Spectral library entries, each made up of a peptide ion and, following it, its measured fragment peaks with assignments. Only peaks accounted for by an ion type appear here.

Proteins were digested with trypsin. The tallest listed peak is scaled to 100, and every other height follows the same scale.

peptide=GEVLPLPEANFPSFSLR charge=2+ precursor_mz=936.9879
286.142 9 b3
399.221 4 b4
496.276 7 b5
581.361 2 a6
609.332 6 y5
609.358 29 b6
632.822 12 y11^2
706.381 15 y6
794.427 14 y14^2
967.492 6 y8
1038.531 2 y9
1149.581 3 b11-H2O
1264.629 36 y11
1474.759 100 y13
1872.974 44 precursor
Chance of being right: 99%